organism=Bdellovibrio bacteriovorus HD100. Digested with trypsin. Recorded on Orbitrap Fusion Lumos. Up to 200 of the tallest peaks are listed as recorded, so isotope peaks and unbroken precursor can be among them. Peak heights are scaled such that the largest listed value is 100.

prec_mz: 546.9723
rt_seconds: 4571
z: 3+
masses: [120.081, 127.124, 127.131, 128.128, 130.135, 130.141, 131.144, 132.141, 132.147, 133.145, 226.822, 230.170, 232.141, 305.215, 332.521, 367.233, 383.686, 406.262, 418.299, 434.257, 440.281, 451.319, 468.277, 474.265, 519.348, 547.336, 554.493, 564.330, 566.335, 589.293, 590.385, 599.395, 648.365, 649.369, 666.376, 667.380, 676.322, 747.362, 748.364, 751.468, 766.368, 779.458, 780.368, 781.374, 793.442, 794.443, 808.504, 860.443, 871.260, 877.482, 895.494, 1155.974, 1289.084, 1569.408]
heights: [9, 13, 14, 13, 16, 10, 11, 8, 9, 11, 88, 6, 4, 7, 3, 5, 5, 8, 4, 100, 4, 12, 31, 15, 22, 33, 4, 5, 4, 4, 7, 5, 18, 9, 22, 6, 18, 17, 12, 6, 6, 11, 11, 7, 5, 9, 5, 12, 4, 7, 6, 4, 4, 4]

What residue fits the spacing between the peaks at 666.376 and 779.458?
A gap of 113.082 fits leucine or isoleucine (L/I), residue mass 113.084.

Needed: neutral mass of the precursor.
M = (m/z − 1.00728) × 3 = 1637.895 Da.

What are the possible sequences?
  [+304.2071]-YPTILASDLEGR, confident, 99%

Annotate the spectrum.
468.277  b1
666.376  b3
648.365  b3-18
676.322  y6
747.362  y7
130.135  reporter ion
474.265  y4
127.131  reporter ion
128.128  reporter ion
127.124  reporter ion
748.364  y7+i
860.443  y8
779.458  b4
131.144  reporter ion
133.145  reporter ion
130.141  reporter ion
132.147  reporter ion
649.369  b3-18+i
132.141  reporter ion
305.215  tag ion
667.380  b3+i
751.468  a4
232.141  y2
589.293  y5
440.281  a1